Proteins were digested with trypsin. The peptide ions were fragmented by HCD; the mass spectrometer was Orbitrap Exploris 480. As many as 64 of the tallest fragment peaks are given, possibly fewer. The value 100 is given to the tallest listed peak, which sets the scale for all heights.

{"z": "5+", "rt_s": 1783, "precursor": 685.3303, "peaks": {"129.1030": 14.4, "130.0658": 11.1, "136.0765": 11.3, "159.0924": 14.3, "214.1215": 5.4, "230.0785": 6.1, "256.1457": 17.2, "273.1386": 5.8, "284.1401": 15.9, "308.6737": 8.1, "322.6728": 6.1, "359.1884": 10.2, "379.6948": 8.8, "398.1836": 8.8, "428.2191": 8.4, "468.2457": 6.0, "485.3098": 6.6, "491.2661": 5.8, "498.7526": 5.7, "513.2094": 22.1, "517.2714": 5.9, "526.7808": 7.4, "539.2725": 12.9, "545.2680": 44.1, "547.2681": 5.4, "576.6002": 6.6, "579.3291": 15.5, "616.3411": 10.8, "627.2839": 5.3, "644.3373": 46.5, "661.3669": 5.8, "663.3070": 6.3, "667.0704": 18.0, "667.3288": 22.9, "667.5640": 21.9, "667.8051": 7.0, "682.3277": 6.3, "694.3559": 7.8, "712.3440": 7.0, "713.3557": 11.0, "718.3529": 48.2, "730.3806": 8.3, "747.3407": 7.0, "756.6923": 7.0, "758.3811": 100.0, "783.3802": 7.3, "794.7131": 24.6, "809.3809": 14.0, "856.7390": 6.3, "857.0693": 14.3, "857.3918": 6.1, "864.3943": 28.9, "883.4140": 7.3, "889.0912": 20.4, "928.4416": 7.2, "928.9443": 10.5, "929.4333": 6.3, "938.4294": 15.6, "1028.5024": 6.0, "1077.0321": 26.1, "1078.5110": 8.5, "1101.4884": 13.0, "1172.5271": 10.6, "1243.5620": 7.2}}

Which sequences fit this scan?
RAMWVNPWNDPSIKPHSYAAYEDDFREK - confident

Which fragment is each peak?
579.3291 (y4), 694.3559 (y5), 809.3809 (y6), 938.4294 (y7), 1101.4884 (y8), 1172.5271 (y9), 1243.5620 (y10), 747.3407 (y12++), 864.3943 (y14++), 576.6002 (y14+++), 928.4416 (y15++), 1028.5024 (y17++), 1077.0321 (y18++), 718.3529 (y18+++), 756.6923 (y19+++), 794.7131 (y20+++), 856.7390 (y21+++), 889.0912 (y22+++), 359.1884 (b3), 545.2680 (b4), 273.1386 (b4++), 644.3373 (b5), 322.6728 (b5++), 758.3811 (b6), 379.6948 (b6++), 428.2191 (b7++), 129.1030 (y1-H2O), 627.2839 (b10-NH3++), 517.2714 (a4), 616.3411 (a5), 214.1215 (int VN), 230.0785 (int ND), 256.1457 (int PW-CO), 284.1401 (int PW), 398.1836 (int NPW), 513.2094 (int PWND), 136.0765 (immonium Y), 159.0924 (immonium W), 857.0693 (y21+++ isotope), 928.9443 (y15++ isotope)

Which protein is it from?
Menaquinol oxidoreductase (C3Y92_18535, A0A4P6HPB2, Solidesulfovibrio carbinolicus), residues 294 to 321.